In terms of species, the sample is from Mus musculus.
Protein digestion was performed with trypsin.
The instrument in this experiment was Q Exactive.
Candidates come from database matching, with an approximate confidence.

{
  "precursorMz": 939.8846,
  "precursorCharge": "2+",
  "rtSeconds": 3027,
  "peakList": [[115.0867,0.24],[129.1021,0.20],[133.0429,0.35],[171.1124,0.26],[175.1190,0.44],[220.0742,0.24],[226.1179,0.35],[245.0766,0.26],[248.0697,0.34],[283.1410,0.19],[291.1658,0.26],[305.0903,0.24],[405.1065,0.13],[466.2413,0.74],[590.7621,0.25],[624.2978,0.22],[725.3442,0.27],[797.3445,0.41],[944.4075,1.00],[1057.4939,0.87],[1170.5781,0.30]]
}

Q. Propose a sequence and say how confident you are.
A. C[Carbamidomethyl]SGC[Carbamidomethyl]DEIIFSEDYQR [confident, 99%]

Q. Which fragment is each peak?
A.
944.4075  y7
1057.4939  y8
466.2413  y3
175.1190  y1
797.3445  y6
133.0429  a1
248.0697  b2
1170.5781  y9
245.0766  DE internal
220.0742  a2
305.0903  b3
405.1065  C[Carbamidomethyl]DE internal